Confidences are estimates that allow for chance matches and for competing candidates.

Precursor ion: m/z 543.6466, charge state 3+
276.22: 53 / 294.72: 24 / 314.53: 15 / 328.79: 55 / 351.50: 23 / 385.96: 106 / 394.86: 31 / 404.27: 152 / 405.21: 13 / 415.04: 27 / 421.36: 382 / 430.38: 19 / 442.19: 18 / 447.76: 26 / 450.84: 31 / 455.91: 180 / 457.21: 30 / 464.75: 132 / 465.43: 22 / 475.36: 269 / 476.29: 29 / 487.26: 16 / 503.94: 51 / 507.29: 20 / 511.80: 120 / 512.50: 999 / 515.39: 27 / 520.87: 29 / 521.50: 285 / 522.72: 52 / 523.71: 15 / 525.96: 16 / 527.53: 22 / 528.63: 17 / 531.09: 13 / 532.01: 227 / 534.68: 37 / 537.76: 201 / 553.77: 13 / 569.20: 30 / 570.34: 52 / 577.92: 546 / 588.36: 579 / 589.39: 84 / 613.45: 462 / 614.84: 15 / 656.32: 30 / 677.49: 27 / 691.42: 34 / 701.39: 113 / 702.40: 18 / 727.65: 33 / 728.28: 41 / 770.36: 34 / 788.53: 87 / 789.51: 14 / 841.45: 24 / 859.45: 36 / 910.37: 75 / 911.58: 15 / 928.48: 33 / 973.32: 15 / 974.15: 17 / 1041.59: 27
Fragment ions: 276.22 -> y_2 | 404.27 -> y_3 | 475.36 -> y_4 | 588.36 -> y_5 | 294.72 -> y_5++ | 701.39 -> y_6 | 351.50 -> y_6++ | 788.53 -> y_7 | 394.86 -> y_7++ | 859.45 -> y_8 | 656.32 -> b_4 | 421.36 -> b_6++ | 928.48 -> b_7 | 464.75 -> b_7++ | 1041.59 -> b_8 | 521.50 -> b_8++ | 577.92 -> b_9++ | 613.45 -> b_10++ | 677.49 -> b_11++ | 457.21 -> y_4-H2O | 570.34 -> y_5-H2O | 455.91 -> b_7-H2O++ | 512.50 -> b_8-H2O++ | 515.39 -> a_3 | 385.96 -> y_7-H2O++ or b_5++ | 537.76 -> parent-H2O+++ | 405.21 -> y_3 13C | 476.29 -> y_4 13C | 589.39 -> y_5 13C | 702.40 -> y_6 13C | 789.51 -> y_7 13C
First choice: [TMT6plex]-GQQLNASIIAQTR
Confidence in the match: 99%
Chemical formula: C66[13C]4H122N21[15N]O22 | Share of listed intensity explained: 81% | Backbone bonds with an ion: 8 of 12 | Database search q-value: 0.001 | Precursor neutral mass: 1627.918 Da

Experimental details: Peptides were produced with trypsin as the protease. For these measurements the instrument was Orbitrap Fusion Lumos and fragmentation was done by CID. Fragment tolerance: 0.5 m/z.